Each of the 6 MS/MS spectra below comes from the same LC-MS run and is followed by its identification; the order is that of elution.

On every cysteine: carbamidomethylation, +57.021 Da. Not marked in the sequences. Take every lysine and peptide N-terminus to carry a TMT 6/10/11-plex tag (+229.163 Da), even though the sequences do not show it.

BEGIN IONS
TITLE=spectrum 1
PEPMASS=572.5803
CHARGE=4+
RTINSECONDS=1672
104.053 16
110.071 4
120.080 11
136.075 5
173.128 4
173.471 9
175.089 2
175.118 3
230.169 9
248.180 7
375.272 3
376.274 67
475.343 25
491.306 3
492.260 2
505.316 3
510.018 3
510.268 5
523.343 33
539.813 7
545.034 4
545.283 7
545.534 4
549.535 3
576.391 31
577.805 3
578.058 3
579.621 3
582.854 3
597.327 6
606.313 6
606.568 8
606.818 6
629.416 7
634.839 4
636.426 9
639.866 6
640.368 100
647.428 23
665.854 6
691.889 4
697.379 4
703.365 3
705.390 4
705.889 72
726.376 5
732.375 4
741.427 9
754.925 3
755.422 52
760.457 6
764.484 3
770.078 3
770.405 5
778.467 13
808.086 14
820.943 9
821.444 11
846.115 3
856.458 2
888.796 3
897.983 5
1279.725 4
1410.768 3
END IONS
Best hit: LNRLPAGGVGDMVMATVK 99%
Matched peaks:
  640.37 b11^2
  705.89 b12^2
  376.27 y1
  755.42 b13^2
  576.39 y3
  475.34 y2
  647.43 y4
  104.05 immonium M
  778.47 y5
  821.44 b14^2 13C
  820.94 b14^2
  230.17 whole tag
  629.42 y4-H2O
  760.46 y5-H2O
  897.98 b16-H2O^2
  1279.73 b11
  582.85 b10^2
  1410.77 b12
  856.46 b15^2

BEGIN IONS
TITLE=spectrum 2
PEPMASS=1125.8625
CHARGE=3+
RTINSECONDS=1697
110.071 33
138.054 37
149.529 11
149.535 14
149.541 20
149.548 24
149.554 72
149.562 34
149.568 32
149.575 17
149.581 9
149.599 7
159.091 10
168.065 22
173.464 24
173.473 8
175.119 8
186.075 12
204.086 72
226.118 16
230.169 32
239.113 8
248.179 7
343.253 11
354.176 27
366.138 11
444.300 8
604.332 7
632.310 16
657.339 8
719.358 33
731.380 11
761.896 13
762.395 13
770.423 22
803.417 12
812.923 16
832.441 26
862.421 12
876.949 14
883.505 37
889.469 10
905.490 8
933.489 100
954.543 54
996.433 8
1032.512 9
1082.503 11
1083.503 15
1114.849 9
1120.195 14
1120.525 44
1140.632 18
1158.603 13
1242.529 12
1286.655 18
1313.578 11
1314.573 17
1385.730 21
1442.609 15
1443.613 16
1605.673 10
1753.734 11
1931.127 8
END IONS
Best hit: ITCDLTPQQVHTFYEACGYMVSAQGNR 99%
Matched peaks:
  933.49 b6
  1120.53 parent-NH3^3 13C
  110.07 immonium H
  719.36 b4
  230.17 whole tag
  354.18 internal PQQ
  832.44 b5
  1385.73 b10
  1286.66 b9
  1314.57 y12 13C
  1443.61 y13 13C
  632.31 y6
  1442.61 y13
  1120.20 parent-NH3^3
  876.95 b13-H2O^2
  762.40 b11^2 13C
  761.90 b11^2
  1158.60 b8
  803.42 b12-H2O^2
  1242.53 y11
  862.42 y8
  1313.58 y12
  343.25 b1
  1082.50 y10
  731.38 y7
  1605.67 y14
  905.49 a6
  175.12 y1
  444.30 b2
  604.33 b3

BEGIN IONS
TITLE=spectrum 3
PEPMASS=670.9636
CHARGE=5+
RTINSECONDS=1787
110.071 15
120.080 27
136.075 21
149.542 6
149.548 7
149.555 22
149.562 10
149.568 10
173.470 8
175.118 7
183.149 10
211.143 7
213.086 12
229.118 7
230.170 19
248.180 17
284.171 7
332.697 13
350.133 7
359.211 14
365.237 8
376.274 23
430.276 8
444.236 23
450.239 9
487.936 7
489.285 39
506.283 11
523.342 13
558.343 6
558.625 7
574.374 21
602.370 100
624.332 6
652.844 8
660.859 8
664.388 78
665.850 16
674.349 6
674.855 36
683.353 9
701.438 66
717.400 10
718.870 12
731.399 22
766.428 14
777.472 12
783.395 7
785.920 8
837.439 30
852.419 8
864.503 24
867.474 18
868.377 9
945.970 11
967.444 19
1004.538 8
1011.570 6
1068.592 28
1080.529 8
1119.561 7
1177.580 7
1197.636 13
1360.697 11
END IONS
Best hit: TTGIVLDSGDGVTHVVPIYEGFSLPHAIAR 90%
Matched peaks:
  602.37 b4
  664.39 y6
  701.44 b5
  489.29 b3
  1068.59 y10
  120.08 immonium F
  864.50 y8
  574.37 a4
  136.08 immonium Y
  230.17 whole tag
  110.07 immonium H
  332.70 y6^2
  1197.64 y11
  777.47 y7
  1360.70 y12
  183.15 internal PI-CO
  430.28 y4
  785.92 y14^2
  211.14 internal PI
  229.12 internal LD
  284.17 y5^2
  350.13 internal YEG
  175.12 y1
  1011.57 y9

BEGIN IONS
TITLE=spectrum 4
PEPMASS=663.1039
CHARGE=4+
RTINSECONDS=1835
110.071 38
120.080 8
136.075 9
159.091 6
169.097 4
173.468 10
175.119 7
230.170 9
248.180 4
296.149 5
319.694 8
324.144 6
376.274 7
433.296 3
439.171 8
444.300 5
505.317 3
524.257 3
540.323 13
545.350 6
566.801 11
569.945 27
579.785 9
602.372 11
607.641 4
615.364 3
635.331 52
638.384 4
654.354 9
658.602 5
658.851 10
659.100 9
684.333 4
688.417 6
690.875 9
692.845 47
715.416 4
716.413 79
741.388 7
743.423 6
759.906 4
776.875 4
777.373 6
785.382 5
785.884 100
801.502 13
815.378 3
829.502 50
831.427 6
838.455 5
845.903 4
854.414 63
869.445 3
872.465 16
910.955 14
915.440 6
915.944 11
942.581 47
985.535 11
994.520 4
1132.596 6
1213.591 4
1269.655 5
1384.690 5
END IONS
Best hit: LNTGQEIPAIGLGTWQSPPGEVR 90%
Matched peaks:
  872.47 b6
  658.85 parent-NH3^4
  230.17 whole tag
  654.35 y6
  659.10 parent-NH3^4 13C
  175.12 y1
  741.39 y7
  159.09 immonium W
  743.42 b5
  658.60 parent-H2O^4
  1213.59 y11
  869.45 y8
  615.36 b4

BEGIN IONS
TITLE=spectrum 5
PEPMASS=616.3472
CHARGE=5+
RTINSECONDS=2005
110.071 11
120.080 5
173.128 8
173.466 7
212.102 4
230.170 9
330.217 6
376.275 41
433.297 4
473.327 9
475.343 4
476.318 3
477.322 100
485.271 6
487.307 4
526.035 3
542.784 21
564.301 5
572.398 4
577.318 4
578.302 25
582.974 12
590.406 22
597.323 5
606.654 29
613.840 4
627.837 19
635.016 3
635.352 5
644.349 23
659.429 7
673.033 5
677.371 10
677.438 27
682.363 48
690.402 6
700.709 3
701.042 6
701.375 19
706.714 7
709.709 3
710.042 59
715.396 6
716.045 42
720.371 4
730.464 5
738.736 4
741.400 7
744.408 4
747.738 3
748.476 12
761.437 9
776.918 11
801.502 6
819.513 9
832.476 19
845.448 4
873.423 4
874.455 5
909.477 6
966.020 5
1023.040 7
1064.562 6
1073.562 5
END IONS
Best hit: FEALAAHDAVVQAHGALNTLAASLTK 99%
Matched peaks:
  477.32 y2
  682.36 b18^3
  716.05 b19^3
  376.28 y1
  606.65 b16^3
  677.44 y4
  578.30 b9^2
  644.35 b17^3
  590.41 y3
  542.78 b8^2
  627.84 b10^2
  832.48 b6
  582.97 b15^3
  748.48 y5
  110.07 immonium H
  776.92 b13^2
  677.37 b11^2
  761.44 b5
  230.17 whole tag
  819.51 y6
  741.40 b12^2
  659.43 y4-H2O
  1023.04 b18^2
  690.40 b4
  909.48 b16^2
  485.27 b7^2
  1064.56 b19-H2O^2
  330.22 y4-H2O^2
  801.50 y6-H2O
  730.46 y5-H2O
  966.02 b17^2
  120.08 immonium F
  1073.56 b19^2
  845.45 b14^2
  577.32 b3
  572.40 y3-H2O

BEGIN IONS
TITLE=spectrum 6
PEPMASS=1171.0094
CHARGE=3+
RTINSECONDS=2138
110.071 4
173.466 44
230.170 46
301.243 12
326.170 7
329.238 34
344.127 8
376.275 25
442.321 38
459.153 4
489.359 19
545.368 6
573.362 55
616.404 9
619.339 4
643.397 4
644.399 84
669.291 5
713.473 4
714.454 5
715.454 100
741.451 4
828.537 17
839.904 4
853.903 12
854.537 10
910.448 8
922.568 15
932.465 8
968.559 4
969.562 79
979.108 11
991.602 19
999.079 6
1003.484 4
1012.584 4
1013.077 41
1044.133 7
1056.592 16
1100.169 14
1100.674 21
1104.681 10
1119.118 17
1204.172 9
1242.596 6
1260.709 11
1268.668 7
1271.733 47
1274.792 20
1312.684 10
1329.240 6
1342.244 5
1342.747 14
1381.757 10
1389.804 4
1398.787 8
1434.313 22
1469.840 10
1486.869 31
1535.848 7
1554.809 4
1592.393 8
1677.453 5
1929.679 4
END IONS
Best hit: VLMAPIDPMDIEIKPDGIIYLPEIK 99%
Matched peaks:
  715.45 y4
  644.40 b4
  969.56 b7
  573.36 b3
  1271.73 y18^2
  230.17 whole tag
  1013.08 b14^2
  442.32 b2
  329.24 b1
  1486.87 y11
  376.28 y1
  1434.31 y21^2
  1100.67 y15^2 13C
  1274.79 y9
  489.36 y2
  991.60 y6
  1119.12 b16^2
  828.54 y5
  922.57 y12^2
  1100.17 y15^2
  1342.75 b20^2 13C
  301.24 a1
  1260.71 b19^2
  979.11 y13^2
  1104.68 y7
  854.54 b6
  1312.68 b10
  1469.84 y22^2
  616.40 a4
  1204.17 b18^2
  1398.79 b21^2
  344.13 internal DPM
  326.17 internal PID
  545.37 a3
  1329.24 y19^2
  669.29 internal PIDPMD
  1342.24 b20^2
  459.15 internal DPMD
  741.45 b5
  1554.81 b12
  713.47 internal IEIK
  1389.80 y10

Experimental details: The material is from Thermochaetoides thermophila. Sample details: strain: CGMCC 3.17990; material: mycelium; medium: CCM medium; time: 3 days growth; temperature: 30, 50 and 55 °C mixed in one TMT set; fraction: 11. Enzymatic digestion was performed using trypsin. Instrument: Q Exactive Plus (fragmentation by HCD).